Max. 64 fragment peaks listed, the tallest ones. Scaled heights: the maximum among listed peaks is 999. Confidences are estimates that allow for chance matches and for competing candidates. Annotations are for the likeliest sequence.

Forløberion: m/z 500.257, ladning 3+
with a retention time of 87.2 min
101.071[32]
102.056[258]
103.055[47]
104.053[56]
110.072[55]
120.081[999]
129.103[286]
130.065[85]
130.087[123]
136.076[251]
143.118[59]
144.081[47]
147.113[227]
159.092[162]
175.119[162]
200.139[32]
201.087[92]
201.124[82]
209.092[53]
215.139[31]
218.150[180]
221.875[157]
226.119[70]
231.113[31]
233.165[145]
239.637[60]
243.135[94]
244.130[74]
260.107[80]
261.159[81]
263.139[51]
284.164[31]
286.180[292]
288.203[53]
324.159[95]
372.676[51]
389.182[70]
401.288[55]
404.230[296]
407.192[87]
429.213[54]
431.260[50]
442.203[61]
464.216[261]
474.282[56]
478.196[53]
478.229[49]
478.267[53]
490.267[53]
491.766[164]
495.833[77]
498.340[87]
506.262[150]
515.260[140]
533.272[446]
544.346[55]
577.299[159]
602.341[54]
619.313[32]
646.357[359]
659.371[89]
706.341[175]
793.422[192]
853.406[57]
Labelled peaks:
m/z 147.11: y1
m/z 218.15: y2
m/z 404.23: y3
m/z 533.27: y4
m/z 646.36: y5
m/z 793.42: y6
m/z 244.13: b2
m/z 407.19: b3
m/z 506.26: b4
m/z 577.30: b5
m/z 706.34: b6
m/z 853.41: b7
m/z 129.10: y1-H2O
m/z 130.09: y1-NH3
m/z 200.14: y2-H2O
m/z 201.12: y2-NH3
m/z 515.26: y4-H2O
m/z 619.31: y10-H2O 2+
m/z 226.12: b2-H2O
m/z 389.18: b3-H2O
m/z 478.27: a4
m/z 201.09: internal AE
m/z 215.14: internal LE-CO
m/z 233.17: internal FL-CO
m/z 243.14: internal LE
m/z 261.16: internal FL
m/z 263.14: internal YV
m/z 429.21: internal LEW
m/z 102.06: imm E
m/z 120.08: imm F
m/z 136.08: imm Y
m/z 159.09: imm W
Hits:
#1 DKYVAEFLEWAK [99%]
Formula: C72H103N15O20 | Share of listed intensity explained: 68% | Source protein: Serine/threonine-protein kinase MRCK beta (CDC42BPB, Q9Y5S2) | Protein's organism: Homo sapiens | Precursor neutral mass: 1497.749 Da | Order not fixed by the main ion series: D1-K2

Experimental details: Organism: Homo sapiens. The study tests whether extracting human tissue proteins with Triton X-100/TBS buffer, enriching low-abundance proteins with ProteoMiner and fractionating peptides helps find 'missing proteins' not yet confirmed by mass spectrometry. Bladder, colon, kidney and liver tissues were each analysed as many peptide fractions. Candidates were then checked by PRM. Sample conditions: material: kidney tissue; method: LC-MS/MS, Q Exactive HF. Peptides were generated by digestion with trypsin. For these spectra the fragmentation method was HCD.